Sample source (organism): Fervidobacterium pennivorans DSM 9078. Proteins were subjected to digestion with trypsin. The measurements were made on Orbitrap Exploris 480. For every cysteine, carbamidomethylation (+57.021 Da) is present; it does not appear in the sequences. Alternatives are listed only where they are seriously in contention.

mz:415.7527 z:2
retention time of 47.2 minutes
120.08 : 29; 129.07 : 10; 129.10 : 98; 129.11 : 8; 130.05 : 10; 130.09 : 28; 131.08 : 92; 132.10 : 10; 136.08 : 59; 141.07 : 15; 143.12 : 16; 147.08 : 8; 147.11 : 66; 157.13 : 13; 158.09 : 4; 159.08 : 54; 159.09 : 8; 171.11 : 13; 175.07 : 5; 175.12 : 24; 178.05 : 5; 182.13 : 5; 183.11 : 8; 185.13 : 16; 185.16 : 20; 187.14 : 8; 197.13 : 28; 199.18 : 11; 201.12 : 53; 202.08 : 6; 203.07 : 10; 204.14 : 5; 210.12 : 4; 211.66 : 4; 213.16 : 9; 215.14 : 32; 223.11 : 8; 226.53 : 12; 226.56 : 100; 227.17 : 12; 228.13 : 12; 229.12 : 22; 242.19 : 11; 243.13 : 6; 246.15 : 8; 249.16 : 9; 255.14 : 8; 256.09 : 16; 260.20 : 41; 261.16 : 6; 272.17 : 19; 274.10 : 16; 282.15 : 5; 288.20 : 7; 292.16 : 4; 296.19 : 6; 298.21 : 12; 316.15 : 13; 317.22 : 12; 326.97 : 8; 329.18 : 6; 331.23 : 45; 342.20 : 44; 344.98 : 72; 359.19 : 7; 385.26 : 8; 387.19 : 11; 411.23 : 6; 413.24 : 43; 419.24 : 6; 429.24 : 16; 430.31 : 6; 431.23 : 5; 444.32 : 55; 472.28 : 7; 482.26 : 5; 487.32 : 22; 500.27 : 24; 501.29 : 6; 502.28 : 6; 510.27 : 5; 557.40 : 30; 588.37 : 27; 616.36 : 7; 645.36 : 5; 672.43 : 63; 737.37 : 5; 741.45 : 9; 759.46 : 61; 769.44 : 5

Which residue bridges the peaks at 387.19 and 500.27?
The gap equals 113.08 and corresponds to leucine or isoleucine (L/I), which has a residue mass of 113.08.

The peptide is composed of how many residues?
Length: 8 residues.

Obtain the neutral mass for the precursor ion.
A neutral mass of 829.491 Da follows from (m/z − 1.00728) × 2.

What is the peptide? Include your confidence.
ASDILAIK
ID confidence: near certain, 99%
Competing matches: none

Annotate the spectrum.
129.10 = y1-H2O | 131.08 = a2 | 147.11 = y1 | 672.43 = y6 | 759.46 = y7 | 444.32 = y4 | 159.08 = b2 | 331.23 = y3 | 342.20 = int DIL | 413.24 = int DILA | 260.20 = y2 | 557.40 = y5 | 130.09 = y1-NH3 | 500.27 = b5 | 274.10 = b3 | 256.09 = b3-H2O | 141.07 = b2-H2O | 316.15 = int SDI | 298.21 = int ILA | 242.19 = y2-H2O | 387.19 = b4 | 741.45 = y7-H2O | 359.19 = a4 | 482.26 = b5-H2O

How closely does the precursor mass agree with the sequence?
m/z calculated: 415.7527. Resulting error: -0.1 ppm.

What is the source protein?
Putative gluconeogenesis factor (Ferpe_1471, H9UDE7), residues 108 to 115.